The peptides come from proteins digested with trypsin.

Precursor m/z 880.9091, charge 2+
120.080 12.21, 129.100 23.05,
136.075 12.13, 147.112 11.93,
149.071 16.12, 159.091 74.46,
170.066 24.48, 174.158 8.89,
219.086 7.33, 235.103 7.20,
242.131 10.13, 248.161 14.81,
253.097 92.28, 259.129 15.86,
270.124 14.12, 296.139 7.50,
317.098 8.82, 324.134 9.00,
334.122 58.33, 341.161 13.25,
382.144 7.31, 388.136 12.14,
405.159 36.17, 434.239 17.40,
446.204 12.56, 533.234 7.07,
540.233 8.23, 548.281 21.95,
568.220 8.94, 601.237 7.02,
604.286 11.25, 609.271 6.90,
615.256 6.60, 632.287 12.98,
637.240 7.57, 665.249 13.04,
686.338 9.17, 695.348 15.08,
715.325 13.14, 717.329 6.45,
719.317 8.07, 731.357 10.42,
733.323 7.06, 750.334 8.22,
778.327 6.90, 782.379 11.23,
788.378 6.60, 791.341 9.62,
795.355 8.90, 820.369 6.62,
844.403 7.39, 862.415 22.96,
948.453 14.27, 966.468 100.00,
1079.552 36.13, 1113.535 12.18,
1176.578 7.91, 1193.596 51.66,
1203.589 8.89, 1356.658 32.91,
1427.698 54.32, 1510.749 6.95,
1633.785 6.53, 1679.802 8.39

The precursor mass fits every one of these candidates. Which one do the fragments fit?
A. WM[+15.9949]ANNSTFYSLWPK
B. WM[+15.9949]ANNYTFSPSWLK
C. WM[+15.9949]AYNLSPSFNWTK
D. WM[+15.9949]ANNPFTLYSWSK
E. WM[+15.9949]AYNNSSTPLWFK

C

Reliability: very high, 99%
Matched peaks:
120.080: imm. F
136.075: imm. Y
147.112: y1
159.091: imm. W
248.161: y2
270.124: b2-CH4SO
334.122: b2
341.161: b3-CH4SO
382.144: internal M[+15.9949]AY
405.159: b3
434.239: y3
446.204: internal PSFN
548.281: y4
568.220: b4
632.287: internal PSFNW
695.348: y5
778.327: b6-NH3
782.379: y6
795.355: b6
862.415: y7-NH3
948.453: y8-H2O
966.468: y8
1079.552: y9
1176.578: y10-NH3
1193.596: y10
1356.658: y11
1427.698: y12